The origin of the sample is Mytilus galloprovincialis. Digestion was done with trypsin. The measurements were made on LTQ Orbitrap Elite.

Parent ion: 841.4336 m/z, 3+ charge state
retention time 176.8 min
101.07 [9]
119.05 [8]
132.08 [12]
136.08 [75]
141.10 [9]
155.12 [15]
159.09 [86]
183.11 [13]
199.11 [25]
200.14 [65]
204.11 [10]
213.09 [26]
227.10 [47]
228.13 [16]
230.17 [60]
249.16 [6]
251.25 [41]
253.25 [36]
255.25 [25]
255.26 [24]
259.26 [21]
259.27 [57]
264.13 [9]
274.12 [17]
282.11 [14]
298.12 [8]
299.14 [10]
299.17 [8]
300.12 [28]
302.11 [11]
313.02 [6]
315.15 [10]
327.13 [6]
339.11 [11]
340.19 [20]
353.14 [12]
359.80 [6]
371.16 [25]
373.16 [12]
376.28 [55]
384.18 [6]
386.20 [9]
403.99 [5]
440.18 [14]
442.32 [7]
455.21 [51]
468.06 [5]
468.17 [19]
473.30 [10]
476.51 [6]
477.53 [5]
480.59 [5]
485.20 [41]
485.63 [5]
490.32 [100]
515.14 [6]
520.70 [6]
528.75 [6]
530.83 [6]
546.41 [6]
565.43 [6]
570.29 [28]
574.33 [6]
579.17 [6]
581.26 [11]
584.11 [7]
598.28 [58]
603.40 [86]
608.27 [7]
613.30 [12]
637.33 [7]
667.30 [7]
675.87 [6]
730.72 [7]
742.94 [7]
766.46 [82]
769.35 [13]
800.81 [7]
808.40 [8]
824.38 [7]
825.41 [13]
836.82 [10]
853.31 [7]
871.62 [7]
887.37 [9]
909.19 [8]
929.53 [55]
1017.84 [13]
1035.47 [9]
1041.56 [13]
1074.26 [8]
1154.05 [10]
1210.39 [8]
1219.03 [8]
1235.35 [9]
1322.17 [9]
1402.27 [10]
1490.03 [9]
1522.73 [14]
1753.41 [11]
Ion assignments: 490.32 -> y2, 159.09 -> imm W, 603.40 -> y3, 766.46 -> y4, 136.08 -> imm Y, 200.14 -> a2, 230.17 -> whole tag, 598.28 -> b6, 376.28 -> y1, 929.53 -> y5, 455.21 -> internal PEID, 485.20 -> internal PDSAN, 570.29 -> a6, 300.12 -> internal PDS, 371.16 -> internal PDSA, 340.19 -> internal LPE, 228.13 -> b2, 282.11 -> internal PDS-H2O, 769.35 -> internal PEIDWQ, 825.41 -> b8, 581.26 -> b6-NH3, 473.30 -> y2-NH3, 101.07 -> imm Q, 386.20 -> internal SANL, 299.17 -> internal ANL
Candidates:
1) NLPDSANLPEIDWQYYINK[TMT6plex]: 90%
Modifications: a TMT 6/10/11-plex tag on K19
Chemical formula: C113[13C]4H173N26[15N]O35
Mass error: +3.9 ppm
Intensity explained: 54%
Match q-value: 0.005
Source protein: VWFD domain-containing protein (MGAL_10B075027, A0A8B6DL53)
Location: 841-859
Protein's organism: Mytilus galloprovincialis
Stretches of unproven order: N1-L2, P3-A6, N7-L8, P9-Q14